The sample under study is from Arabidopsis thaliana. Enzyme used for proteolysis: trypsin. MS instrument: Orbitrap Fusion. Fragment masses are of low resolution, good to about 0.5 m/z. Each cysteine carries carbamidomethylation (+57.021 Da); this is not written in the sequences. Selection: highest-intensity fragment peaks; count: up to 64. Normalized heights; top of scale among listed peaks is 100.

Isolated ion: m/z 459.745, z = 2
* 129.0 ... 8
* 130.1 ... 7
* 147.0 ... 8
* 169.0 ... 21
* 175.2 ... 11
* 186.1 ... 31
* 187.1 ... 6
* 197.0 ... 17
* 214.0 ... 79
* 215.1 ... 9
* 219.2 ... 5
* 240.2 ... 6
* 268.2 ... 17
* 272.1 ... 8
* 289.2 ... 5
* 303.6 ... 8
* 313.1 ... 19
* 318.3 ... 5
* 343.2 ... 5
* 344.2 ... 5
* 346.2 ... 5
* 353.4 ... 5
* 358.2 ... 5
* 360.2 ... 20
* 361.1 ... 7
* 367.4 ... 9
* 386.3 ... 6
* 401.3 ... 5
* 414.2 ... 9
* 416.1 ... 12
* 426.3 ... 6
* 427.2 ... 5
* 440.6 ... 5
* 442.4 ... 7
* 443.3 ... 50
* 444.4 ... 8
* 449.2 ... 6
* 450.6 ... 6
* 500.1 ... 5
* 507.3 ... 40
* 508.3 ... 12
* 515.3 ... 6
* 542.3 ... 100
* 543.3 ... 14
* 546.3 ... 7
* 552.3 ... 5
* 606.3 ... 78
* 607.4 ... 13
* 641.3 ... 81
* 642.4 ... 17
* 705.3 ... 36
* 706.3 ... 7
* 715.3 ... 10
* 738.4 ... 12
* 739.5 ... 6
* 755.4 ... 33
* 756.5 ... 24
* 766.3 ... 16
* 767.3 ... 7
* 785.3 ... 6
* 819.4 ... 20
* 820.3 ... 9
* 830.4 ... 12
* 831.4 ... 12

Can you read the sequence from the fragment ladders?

The precursor appears at m/z 459.745 with charge 2+; its neutral mass is 917.475 Da.

The y series is read from the C-terminus and starts from water plus a proton (19.018):
y1 175.2: +156.2 = R
y2 289.2: +114.0 = N
y3 360.2: +71.0 = A
y4 507.3: +147.1 = perhaps F, or M(+15.99)
y5 606.3: +99.0 = V
y6 705.3: +99.0 = V
y7 819.4: +114.1 = N
How far from the last y ion to MH+? 99.1 = V

The b ions, taken from the N-terminus, build up from a proton (1.007):
b2 214.0: +213.0 = a gap that may be G + R, or N + V (this step gives no order)
b3 313.1: +99.1 = V

Together the steps give VNVV<gap 147.1>ANR, with each open stretch written as its mass.

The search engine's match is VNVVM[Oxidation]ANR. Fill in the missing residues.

147.1 = M[Oxidation] (calculated 147.035)
The peptide's calculated mass is 917.475 Da.

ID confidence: very high, 99%
Peak identities: 175.2 -> y1+, 186.1 -> a2+, 197.0 -> b2-NH3+, 214.0 -> b2+, 272.1 -> y2-NH3+, 289.2 -> y2+, 303.6 -> y5++, 313.1 -> b3+, 343.2 -> y3-NH3+, 353.4 -> y6++, 360.2 -> y3+, 361.1 -> y3+ iso1, 507.3 -> y4+, 508.3 -> y4+ iso1, 606.3 -> y5+, 607.4 -> y5+ iso1, 705.3 -> y6+, 706.3 -> y6+ iso1, 819.4 -> y7+, 820.3 -> y7+ iso1